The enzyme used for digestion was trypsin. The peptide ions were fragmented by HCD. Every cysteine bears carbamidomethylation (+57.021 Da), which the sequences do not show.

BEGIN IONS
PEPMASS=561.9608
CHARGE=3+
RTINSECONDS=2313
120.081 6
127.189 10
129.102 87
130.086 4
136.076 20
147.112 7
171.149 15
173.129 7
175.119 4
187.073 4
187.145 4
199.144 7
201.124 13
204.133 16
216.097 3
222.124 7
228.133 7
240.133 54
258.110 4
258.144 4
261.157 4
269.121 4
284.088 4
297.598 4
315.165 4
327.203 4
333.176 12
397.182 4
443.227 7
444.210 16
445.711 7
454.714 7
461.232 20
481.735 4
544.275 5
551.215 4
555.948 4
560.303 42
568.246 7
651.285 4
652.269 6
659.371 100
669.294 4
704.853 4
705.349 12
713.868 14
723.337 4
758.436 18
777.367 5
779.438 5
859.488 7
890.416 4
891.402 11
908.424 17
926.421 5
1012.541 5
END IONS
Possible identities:
1) EKPGNQGNTVVVQEGK - 0.99
Mods: none | Precursor error: +1.1 ppm | Backbone bonds with an ion: 9 of 15 | Neutral mass: 1682.861 Da | Residues the ladder does not order: E1-K2, P3-N8
Annotated peaks:
129.102  y1-H2O+
130.086  y1-NH3+
147.112  y1+
171.149  internal VV-CO
173.129  internal TV-CO
199.144  internal VV
201.124  internal TV
204.133  y2+
216.097  internal NT
228.133  internal VQ
240.133  b2-H2O+
258.110  internal QE
258.144  b2+
315.165  y3-H2O+
327.203  a3+
333.176  y3+
397.182  internal PGNQ
443.227  y4-H2O+
444.210  y4-NH3+
454.714  b9-H2O++
461.232  y4+
555.948  prec-H2O+++
560.303  y5+
568.246  internal PGNQGN
659.371  y6+
704.853  y14-H2O++
705.349  y14-NH3++
713.868  y14++
758.436  y7+
859.488  y8+
908.424  b9-H2O+
926.421  b9+
1012.541  y10-H2O+